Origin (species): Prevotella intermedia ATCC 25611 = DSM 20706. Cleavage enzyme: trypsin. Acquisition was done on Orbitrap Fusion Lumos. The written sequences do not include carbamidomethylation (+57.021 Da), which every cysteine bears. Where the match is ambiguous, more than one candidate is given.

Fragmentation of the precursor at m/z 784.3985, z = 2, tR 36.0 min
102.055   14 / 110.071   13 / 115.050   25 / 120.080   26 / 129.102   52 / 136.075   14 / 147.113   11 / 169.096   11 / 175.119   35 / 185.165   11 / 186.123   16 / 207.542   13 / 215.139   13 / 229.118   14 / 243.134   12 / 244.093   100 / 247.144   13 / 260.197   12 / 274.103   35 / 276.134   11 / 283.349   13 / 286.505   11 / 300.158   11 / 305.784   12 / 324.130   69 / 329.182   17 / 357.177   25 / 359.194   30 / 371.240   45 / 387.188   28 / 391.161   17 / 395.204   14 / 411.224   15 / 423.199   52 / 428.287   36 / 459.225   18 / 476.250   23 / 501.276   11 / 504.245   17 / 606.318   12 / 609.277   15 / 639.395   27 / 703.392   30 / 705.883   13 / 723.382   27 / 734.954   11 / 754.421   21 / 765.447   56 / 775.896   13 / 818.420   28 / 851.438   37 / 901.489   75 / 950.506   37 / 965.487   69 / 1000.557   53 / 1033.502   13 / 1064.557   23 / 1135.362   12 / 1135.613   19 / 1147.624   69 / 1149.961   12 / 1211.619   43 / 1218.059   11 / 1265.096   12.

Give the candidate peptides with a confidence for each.
GGEIFVFDM(+15.99)GKPVR, 0.99

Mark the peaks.
175.119 [y1], 371.240 [y3], 703.392 [y6], 818.420 [y7], 965.487 [y8], 1064.557 [y9], 1211.619 [y10], 606.318 [y10^2], 115.050 [b2], 244.093 [b3], 357.177 [b4], 504.245 [b5], 639.395 [y6-CH4SO], 754.421 [y7-CH4SO], 901.489 [y8-CH4SO], 1000.557 [y9-CH4SO], 1147.624 [y10-CH4SO], 329.182 [a4], 476.250 [a5], 300.158 [int GEI], 102.055 [immonium E], 120.080 [immonium F]

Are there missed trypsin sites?
No, none.

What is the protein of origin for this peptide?
Polysaccharide biosynthesis protein (CTI18_07575, A0A2G8ICG1), residues 521 to 534 (other genes whose proteins hold it: 13).